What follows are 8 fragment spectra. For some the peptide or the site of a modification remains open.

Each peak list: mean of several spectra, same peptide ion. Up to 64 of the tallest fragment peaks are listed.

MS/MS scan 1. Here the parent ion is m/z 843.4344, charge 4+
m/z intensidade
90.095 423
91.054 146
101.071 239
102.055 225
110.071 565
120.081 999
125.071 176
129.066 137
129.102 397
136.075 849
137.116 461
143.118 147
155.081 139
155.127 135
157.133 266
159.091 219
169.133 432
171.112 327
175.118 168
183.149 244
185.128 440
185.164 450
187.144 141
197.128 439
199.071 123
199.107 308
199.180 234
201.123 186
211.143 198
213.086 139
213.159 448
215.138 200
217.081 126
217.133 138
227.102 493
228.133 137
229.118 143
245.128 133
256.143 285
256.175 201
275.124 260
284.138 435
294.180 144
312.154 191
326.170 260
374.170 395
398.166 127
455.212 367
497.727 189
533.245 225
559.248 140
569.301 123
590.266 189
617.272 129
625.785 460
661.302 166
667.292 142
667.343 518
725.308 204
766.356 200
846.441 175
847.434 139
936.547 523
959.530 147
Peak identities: 136.08: Y immonium; 110.07: H immonium; 936.55: y8; 137.12: y1-H2O; 625.79: b11++; 374.17: PEF internal; 455.21: PVEE internal; 326.17: PVE internal; 275.12: b2; 101.07: Q immonium; 533.25: b9++; 102.06: E immonium; 256.18: y2; 766.36: b6; 590.27: b10++; 497.73: b8++; 661.30: b12++; 667.29: b5; 559.25: PEFAN internal; 155.13: y1; 617.27: b11-NH3++
What it could be:
* HHQTYVNNANAALESLPEFANLPVEELITK(+8.01): 90%

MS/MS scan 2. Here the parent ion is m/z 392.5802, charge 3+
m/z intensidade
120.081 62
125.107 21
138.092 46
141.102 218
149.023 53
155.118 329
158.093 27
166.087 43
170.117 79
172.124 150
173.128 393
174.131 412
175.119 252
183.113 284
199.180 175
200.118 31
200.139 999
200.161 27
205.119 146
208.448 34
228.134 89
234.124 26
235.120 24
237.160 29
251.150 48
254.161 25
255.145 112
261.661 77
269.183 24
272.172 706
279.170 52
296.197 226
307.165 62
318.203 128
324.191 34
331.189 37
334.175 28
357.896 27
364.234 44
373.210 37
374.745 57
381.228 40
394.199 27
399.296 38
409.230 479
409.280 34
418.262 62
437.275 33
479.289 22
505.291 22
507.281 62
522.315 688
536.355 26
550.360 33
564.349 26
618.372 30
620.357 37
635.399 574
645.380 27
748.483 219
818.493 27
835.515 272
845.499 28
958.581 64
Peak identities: 200.14: a2; 272.17: y2; 522.32: y4; 635.40: y5; 409.23: y3; 835.52: y7; 175.12: y1; 748.48: y6; 205.12: y3++; 318.20: y5++; 255.15: y2-NH3; 228.13: b2; 261.66: y4++; 418.26: y7++; 374.75: y6++; 251.15: LH internal; 364.23: LLH internal; 324.19: b3-NH3; 618.37: y5-NH3; 818.49: y7-NH3; 158.09: y1-NH3; 254.16: y2-H2O; 235.12: HP internal; 505.29: y4-NH3
What it could be:
* NILSLLLHPR: 99%

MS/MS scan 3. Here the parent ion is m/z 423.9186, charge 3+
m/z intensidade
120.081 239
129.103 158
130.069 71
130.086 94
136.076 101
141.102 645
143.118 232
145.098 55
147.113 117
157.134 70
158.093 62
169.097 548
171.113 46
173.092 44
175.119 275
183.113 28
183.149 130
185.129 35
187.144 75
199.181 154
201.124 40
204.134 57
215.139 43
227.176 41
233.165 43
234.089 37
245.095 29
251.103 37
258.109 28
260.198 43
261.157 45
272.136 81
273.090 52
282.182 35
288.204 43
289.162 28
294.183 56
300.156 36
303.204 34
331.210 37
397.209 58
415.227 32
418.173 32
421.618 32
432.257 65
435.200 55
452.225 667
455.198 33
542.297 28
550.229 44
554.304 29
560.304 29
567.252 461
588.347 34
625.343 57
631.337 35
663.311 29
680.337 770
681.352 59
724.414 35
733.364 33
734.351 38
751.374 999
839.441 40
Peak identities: 129.10: y1-H2O; 199.18: a2; 147.11: y1; 130.09: y1-NH3; 204.13: y2; 227.18: b2; 631.34: y6; 303.20: y3; 560.30: y5; 542.30: y5-H2O
What it could be:
* LIPLTTAEQVGK: 90%

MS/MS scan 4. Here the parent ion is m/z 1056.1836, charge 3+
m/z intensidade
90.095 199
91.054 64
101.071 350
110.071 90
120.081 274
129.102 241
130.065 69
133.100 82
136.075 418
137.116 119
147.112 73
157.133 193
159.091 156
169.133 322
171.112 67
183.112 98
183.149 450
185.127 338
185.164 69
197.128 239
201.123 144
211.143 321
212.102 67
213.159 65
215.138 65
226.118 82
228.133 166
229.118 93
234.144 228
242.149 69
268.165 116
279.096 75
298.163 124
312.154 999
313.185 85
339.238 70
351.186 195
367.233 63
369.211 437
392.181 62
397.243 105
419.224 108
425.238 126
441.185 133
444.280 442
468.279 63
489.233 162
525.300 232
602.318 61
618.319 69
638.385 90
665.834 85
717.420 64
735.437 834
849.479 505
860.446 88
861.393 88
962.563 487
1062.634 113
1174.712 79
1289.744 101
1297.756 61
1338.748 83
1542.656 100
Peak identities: 136.08: Y immonium; 129.10: a1
What it could be:
* (+43.01)-INPIEDM(+15.99)PYDENGTPVDIVLNPLGVPSR(+43.01): 60%
* DFSHYQDIMGWYNKRPSLWVEPRNK: 15%

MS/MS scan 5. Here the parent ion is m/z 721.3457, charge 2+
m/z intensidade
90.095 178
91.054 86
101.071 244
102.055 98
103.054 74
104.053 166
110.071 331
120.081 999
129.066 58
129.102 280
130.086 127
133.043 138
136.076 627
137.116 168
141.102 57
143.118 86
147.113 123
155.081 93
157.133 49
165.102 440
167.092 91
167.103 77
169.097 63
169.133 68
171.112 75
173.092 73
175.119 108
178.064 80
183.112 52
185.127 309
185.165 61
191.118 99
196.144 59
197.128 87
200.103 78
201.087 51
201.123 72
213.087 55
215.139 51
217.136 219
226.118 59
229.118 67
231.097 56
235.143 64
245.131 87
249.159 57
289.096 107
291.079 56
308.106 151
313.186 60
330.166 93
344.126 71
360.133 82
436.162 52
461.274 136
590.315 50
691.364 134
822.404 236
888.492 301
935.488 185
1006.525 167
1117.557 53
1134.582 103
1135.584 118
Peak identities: 120.08: F immonium; 136.08: Y immonium; 185.13: y1; 101.07: Q immonium; 822.40: y6; 935.49: y7; 1006.53: y8; 104.05: M immonium; 308.11: b2; 133.04: C(cam) immonium; 461.27: y3; 691.36: y5; 1135.58: y9 isotope; 1134.58: y9; 102.06: E immonium; 360.13: C(+57.02)QA internal; 313.19: QAL internal; 1117.56: y9-NH3; 436.16: b3; 590.32: y4
What it could be:
* FC(+57.02)QALMTELYR(+10.01): 99%

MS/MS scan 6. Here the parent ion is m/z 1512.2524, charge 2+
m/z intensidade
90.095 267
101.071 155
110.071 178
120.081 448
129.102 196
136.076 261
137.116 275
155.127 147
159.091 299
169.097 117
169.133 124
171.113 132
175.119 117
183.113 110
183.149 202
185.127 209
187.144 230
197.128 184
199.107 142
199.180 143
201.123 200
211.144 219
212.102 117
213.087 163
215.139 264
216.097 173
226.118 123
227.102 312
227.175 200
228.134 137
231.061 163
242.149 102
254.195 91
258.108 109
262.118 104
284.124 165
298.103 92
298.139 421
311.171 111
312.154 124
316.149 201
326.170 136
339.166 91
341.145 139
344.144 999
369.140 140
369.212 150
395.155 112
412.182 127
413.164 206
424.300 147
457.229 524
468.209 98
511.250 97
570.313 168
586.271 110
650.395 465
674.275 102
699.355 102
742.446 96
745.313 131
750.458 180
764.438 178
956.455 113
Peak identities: 344.14: b3; 457.23: b4; 650.40: y6; 120.08: F immonium; 298.14: PEA internal; 137.12: y1-H2O; 413.16: PEGE internal; 316.15: a3; 764.44: y7; 570.31: b5; 284.12: PEG internal; 231.06: b2; 155.13: y1; 424.30: y4; 341.15: NPE internal; 228.13: GAV internal; 412.18: NPEA internal; 956.46: b9; 258.11: EGA internal; 699.36: b6; 674.28: PEGEFN internal; 254.20: y2
What it could be:
* DDLLLEEGAVELPEGEFNAAFNPEAVVK(+8.01): 90%

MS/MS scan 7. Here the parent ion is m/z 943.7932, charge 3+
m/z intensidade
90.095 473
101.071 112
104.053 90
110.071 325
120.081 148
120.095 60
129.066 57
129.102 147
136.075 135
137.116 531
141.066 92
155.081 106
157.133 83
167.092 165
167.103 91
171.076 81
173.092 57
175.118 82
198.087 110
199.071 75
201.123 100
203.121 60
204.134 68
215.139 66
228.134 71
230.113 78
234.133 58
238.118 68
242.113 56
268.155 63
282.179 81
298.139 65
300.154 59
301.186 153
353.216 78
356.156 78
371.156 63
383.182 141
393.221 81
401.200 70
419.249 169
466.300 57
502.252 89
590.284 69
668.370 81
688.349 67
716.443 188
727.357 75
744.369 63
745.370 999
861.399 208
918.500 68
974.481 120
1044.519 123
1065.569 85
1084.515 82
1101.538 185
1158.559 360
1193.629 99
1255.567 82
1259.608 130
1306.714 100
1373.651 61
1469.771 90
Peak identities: 745.37: y7; 1158.56: y12; 1101.54: y11; 383.18: b3; 1259.61: y13; 1044.52: y10; 101.07: Q immonium; 104.05: M immonium; 502.25: y4; 1084.52: b10; 727.36: y7-H2O; 401.20: y3; 688.35: y6; 268.16: b2; 1373.65: y14; 300.15: y2
What it could be:
* MK(+8.01)DLSSNTQALTGTNTGGAIDGVSTTDR(+10.01): 90%

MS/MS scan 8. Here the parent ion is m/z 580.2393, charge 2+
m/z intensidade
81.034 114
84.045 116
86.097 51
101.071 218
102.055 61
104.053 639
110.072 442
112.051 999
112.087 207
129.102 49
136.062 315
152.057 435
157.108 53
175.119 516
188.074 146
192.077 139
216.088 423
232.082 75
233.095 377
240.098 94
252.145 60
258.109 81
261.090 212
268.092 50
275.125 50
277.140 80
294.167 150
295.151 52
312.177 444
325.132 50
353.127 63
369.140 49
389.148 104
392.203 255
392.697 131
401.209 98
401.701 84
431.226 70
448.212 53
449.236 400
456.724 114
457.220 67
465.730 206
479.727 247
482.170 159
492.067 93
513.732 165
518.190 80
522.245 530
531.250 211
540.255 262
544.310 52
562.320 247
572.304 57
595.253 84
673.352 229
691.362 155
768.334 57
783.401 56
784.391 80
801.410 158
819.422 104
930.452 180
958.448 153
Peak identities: 104.05: M immonium; 175.12: y1; 312.18: y2; 110.07: H immonium; 449.24: y3; 562.32: y4; 673.35: y5-H2O; 101.07: Q immonium; 531.25: precursor-H3PO4++; 112.09: R-NH3 immonium; 801.41: y6-H2O; 691.36: y5; 294.17: y2-H2O; 84.05: E-H2O immonium; 819.42: y6; 401.21: y6-H2O++; 401.70: y6-NH3++; 431.23: y3-H2O; 102.06: E immonium; 157.11: y1-H2O; 544.31: y4-H2O; 295.15: y2-NH3; 86.10: L/I immonium
What it could be:
* ME(+79.97)QELHHR: 99%

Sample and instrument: Derived from Escherichia coli. Dissociation method: HCD.